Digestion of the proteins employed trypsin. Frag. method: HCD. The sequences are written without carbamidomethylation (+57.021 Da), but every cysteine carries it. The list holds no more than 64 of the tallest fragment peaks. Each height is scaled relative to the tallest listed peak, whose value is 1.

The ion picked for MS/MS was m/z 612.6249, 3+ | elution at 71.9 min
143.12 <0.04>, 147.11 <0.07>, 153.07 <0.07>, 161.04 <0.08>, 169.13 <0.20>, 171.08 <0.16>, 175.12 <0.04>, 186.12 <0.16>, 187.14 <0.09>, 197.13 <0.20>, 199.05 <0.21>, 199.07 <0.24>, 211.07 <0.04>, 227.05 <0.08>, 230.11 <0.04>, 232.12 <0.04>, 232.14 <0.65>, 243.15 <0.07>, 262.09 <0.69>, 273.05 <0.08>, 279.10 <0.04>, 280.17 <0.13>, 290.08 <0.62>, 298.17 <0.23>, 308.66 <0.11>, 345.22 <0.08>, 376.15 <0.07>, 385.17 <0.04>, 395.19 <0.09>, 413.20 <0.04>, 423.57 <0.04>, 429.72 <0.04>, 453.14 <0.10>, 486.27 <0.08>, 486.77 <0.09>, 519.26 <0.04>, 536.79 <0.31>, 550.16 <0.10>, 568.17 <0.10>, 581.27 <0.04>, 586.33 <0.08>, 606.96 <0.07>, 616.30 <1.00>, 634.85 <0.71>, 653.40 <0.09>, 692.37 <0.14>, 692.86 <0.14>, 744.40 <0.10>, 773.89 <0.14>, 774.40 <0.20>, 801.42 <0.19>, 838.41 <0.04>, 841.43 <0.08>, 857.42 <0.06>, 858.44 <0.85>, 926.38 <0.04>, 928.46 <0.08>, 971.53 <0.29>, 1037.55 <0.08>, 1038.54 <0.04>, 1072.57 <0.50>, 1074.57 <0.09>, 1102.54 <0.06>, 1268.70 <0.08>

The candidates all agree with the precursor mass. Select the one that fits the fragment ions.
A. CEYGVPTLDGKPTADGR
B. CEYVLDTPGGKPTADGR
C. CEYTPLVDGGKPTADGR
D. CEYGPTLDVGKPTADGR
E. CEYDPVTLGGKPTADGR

Answer: E

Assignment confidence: very strong, 99%
Fragment annotation:
616.30 y6+
858.44 y9+
634.85 y13++
262.09 a2+
232.14 y2+
290.08 b2+
1072.57 y11+
536.79 y11++
971.53 y10+
298.17 int. PVT
169.13 int. PV-CO
197.13 int. PV
801.42 y8+
186.12 int. GK
773.89 y15++
692.37 y14++
280.17 int. PVT-H2O
308.66 y6++
744.40 y7+
453.14 b3+
568.17 b4+
550.16 b4-H2O+
486.77 y10++ isotope
1268.70 y13+
486.27 y10++
586.33 y12++
243.15 int. GGK
376.15 int. YDP
519.26 y5+
413.20 int. DPVT
429.72 y9++
279.10 int. YD
175.12 y1+
385.17 int. PTAD
838.41 y16++